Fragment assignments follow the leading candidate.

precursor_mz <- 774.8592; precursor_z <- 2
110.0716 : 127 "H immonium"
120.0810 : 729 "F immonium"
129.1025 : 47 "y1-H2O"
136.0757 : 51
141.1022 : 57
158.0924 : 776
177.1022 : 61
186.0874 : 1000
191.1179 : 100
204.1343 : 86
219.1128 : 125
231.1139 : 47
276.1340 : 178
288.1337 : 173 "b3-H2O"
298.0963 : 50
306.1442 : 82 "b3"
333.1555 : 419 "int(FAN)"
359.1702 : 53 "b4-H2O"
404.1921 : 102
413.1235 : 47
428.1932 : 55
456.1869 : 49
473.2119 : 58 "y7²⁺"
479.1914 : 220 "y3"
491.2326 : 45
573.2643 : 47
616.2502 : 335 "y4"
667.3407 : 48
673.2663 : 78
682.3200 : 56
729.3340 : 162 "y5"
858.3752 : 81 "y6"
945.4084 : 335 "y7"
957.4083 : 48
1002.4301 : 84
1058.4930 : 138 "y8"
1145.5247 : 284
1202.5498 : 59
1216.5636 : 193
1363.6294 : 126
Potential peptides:
* GTFANLSELHC[Carbamidomethyl]D[Carbamidomethyl]K, probability 55%
* GTFANLSELHC[Carbamidomethyl]DK[Carbamidomethyl], probability 15%
* anything else, probability 30%
The site of the modification is ambiguous.

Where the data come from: The study covers Homo sapiens and Mus musculus. Experimental condition: strain: 4T1 (breast cancer cell line); material: exosomes from cell culture supernatant; extract: sequential ultracentrifugation, tryptic digest. Enzymatic digestion was performed using trypsin. Tandem mass spectra were obtained by HCD.